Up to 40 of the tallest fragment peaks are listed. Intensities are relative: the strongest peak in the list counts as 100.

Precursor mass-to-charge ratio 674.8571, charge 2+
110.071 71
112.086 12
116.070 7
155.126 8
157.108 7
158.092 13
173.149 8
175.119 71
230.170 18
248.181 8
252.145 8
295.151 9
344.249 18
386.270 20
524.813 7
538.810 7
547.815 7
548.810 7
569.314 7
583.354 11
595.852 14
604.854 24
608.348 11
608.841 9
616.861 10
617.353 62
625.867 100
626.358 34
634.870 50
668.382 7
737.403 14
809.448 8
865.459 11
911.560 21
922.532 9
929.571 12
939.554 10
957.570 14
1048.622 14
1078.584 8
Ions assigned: 175.12 y1 +R; 569.31 y5; 668.38 y6 +V; 386.27 b1 +(+229.16)-R; 157.11 y1-H2O; 158.09 y1-NH3; 295.15 y2-NH3; 737.40 y7-H3PO4; 865.46 y8-H3PO4; 583.35 b3-H3PO4; 939.55 b7-H3PO4; 538.81 b8-H3PO4++; 625.87 prec-H3PO4++; 110.07 immonium H; 112.09 immonium R-NH3; 230.17 tag ion
Proposed peptides:
1) (+229.16)-RQS(+79.97)VSGLHR, 99%
Calculated monoisotopic mass: 1347.6975 Da; Organism: Homo sapiens; Measured neutral mass: 1347.700 Da; Order not shown by the fragments: Q2-S3, S5-H8

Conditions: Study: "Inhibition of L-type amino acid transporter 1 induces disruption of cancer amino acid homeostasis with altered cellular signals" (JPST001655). Sample source (organism): Homo sapiens. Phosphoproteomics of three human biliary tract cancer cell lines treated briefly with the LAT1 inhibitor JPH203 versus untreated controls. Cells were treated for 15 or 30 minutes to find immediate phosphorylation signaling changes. Conditions of this sample: material: biliary tract cancer cells; strain: KKU-100; time: 15 min; extract: Fe(III)-IMAC phosphopeptide enrichment. Digestion protease: trypsin. MS instrument: Q Exactive.